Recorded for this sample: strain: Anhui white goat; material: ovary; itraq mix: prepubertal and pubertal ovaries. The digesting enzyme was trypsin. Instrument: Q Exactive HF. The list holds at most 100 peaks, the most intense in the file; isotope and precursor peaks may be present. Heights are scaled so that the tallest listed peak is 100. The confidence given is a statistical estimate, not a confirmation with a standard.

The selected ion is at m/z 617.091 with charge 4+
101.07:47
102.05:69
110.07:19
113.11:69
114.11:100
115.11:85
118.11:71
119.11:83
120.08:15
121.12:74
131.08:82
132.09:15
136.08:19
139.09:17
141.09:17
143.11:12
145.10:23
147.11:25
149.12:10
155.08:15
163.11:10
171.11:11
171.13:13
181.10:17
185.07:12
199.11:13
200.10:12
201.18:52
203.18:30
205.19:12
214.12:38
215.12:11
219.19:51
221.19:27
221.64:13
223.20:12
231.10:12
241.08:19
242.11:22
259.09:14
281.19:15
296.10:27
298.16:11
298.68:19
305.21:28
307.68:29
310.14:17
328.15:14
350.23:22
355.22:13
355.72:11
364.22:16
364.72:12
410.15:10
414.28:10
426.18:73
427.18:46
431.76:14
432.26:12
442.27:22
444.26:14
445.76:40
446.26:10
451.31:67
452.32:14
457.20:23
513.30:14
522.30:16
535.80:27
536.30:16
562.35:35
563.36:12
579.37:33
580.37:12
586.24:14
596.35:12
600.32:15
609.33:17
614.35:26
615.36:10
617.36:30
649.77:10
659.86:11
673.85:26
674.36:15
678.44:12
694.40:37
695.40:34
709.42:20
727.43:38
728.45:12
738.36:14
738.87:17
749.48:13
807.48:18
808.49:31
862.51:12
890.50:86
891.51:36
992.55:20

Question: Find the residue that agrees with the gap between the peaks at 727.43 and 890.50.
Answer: Observed difference: 163.07. Matching residue: tyrosine (Y). Residue mass: 163.06.

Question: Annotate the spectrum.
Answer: immonium Q (101.07); immonium E (102.05); immonium H (110.07); tag reporter (113.11); tag reporter (114.11); tag reporter (115.11); tag reporter (118.11); tag reporter (119.11); tag reporter (121.12); immonium Y (136.08); b1++ (221.64); b3-H2O++ (298.68); intact tag (305.21); b3++ (307.68); int. PTE (328.15); b4-H2O++ (355.22); b4-H2O++ isotope (355.72); b4++ (364.22); b4++ isotope (364.72); a1 (414.28); b1 (442.27); b5++ (445.76); b5++ isotope (446.26); y1 (451.31); y1 isotope (452.32); b2 (513.30); b7-H2O++ (535.80); b7-H2O++ isotope (536.30); y2-NH3 (562.35); y2 (579.37); y2 isotope (580.37); int. PTEEE (586.24); b3-H2O (596.35); b8-H2O++ (600.32); b8++ (609.33); b3 (614.35); b3 isotope (615.36); b9++ (673.85); y3 (678.44); b4-H2O (709.42); b4 (727.43); b10++ (738.36); y4 (749.48); a5 (862.51); b5 (890.50)

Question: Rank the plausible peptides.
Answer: [iTRAQ8plex]-HATIYPTEEELQAVQK[iTRAQ8plex], probability 99%